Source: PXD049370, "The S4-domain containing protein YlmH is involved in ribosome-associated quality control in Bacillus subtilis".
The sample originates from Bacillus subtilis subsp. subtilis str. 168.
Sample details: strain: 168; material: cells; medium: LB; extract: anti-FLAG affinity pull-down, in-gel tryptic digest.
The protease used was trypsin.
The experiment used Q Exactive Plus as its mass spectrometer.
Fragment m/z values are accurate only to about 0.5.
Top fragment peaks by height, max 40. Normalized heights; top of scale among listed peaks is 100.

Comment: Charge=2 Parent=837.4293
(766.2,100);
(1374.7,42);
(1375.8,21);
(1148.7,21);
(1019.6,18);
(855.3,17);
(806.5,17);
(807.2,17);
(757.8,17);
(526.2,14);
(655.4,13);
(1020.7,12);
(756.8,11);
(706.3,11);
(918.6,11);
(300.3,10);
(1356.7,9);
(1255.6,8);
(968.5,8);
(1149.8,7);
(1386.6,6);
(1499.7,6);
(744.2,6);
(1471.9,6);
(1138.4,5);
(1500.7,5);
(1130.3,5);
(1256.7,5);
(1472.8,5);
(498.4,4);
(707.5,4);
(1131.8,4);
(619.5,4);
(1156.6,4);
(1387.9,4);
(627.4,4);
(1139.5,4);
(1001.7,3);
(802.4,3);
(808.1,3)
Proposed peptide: (fo)-DRPEETVISTVMLR [90%]
Formula: C70H120N20O25S
Error: -0.8 ppm
Matched intensity: 81%
Backbone bonds with an ion: 12 of 13
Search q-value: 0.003
Source protein: Ribonuclease R (rnr, O32231)
Protein's organism: Bacillus subtilis
Matched peaks:
| m/z | ion |
|---|---|
| 300.3 | b2 |
| 526.2 | b4 |
| 619.5 | y5 |
| 627.4 | a5 |
| 655.4 | b5 |
| 706.3 | y6 |
| 707.5 | y6 iso1 |
| 756.8 | y13-H2O++ |
| 766.2 | y13++ |
| 802.4 | y7-NH3 |
| 855.3 | b7 |
| 918.6 | y8 |
| 968.5 | b8 |
| 1001.7 | y9-H2O |
| 1019.6 | y9 |
| 1020.7 | y9 iso1 |
| 1138.4 | b10-H2O |
| 1148.7 | y10 |
| 1149.8 | y10 iso1 |
| 1156.6 | b10 |
| 1255.6 | b11 |
| 1256.7 | b11 iso1 |
| 1356.7 | y12-H2O |
| 1374.7 | y12 |
| 1375.8 | y12 iso1 |
| 1386.6 | b12 |
| 1499.7 | b13 |
| 1500.7 | b13 iso1 |